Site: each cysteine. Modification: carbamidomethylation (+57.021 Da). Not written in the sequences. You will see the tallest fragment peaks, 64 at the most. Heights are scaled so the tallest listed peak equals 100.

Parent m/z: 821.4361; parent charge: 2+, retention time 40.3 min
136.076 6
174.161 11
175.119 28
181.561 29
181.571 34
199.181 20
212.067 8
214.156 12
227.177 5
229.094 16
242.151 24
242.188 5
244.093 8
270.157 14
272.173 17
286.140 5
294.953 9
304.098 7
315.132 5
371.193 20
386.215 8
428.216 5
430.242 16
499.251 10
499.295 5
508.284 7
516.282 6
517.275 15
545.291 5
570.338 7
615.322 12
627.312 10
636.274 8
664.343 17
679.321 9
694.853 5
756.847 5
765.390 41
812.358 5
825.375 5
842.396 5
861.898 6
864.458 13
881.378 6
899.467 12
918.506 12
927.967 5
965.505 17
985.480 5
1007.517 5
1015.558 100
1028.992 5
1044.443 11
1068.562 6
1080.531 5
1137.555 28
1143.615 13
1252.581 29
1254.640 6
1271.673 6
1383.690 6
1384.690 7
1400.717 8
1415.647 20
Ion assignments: y1 175.119, y7 918.506, y8 1015.558, y8++ 508.284, y9 1143.615, y10 1271.673, y11 1400.717, b2 242.151, b3 371.193, b4 499.251, b5 627.312, y10-NH3 1254.640, y11-NH3 1383.690, a2 214.156, int. PTFK(+42.01) 516.282, y11-NH3 13C 1384.690
Candidate peptides:
#1 K(+42.01)AEQQPPTFK(+42.01)EVR 90%
Modified residues: acetylation on K1 and acetylation on K10; Chemical formula: C73H116N20O23; Mass error: +3.3 ppm; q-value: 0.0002; Species: Saccharomyces cerevisiae; Residues whose order the peaks leave open: K1-A2, P7-V12

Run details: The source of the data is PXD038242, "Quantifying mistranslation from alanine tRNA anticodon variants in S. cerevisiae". The origin of the sample is Saccharomyces cerevisiae. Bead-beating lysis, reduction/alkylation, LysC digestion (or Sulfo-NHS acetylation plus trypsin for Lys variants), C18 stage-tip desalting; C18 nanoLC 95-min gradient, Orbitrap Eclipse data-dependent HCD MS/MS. The sample: material: cells; medium: medium lacking leucine and uracil. Digestion was done with trypsin. Fragmentation: HCD; instrument: Orbitrap Eclipse.